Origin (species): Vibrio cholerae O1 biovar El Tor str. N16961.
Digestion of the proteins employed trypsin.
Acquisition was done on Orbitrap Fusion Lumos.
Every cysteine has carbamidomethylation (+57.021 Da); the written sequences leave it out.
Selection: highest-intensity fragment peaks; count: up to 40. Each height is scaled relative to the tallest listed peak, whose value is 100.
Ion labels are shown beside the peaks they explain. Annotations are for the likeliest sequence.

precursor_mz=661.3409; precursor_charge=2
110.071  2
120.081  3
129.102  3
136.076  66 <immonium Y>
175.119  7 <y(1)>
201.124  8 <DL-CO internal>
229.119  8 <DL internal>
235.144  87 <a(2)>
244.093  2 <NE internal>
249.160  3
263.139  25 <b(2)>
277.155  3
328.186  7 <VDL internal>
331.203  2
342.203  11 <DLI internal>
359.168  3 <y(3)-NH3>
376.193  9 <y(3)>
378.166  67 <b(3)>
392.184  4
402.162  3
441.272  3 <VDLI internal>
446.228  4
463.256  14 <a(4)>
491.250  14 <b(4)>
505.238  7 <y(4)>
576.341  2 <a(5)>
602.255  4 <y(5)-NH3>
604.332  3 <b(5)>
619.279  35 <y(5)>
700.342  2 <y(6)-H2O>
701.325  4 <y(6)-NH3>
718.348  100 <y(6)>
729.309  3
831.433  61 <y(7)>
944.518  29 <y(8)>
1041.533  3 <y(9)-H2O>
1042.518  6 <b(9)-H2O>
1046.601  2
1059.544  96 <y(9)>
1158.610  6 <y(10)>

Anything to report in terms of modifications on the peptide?
No reportable modification.

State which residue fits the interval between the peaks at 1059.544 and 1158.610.
A difference of 99.066 is observed; it matches valine (V), residue mass 99.068.

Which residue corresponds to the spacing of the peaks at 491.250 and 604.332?
The separation is 113.082, consistent with leucine or isoleucine (L/I) at residue mass 113.084.

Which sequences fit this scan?
YVDLIVNENSR, probability 0.99

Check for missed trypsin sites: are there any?
It has none.

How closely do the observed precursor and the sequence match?
Theory gives m/z 661.3410; the error is then -0.1 ppm.

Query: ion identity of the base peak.
m/z 718.348 is identified as y(6), representing the last 6 residues (VNENSR), charge 1+.

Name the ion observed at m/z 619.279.
m/z: 619.279 | Ion: y(5) | Description: the last 5 residues (NENSR), charge 1+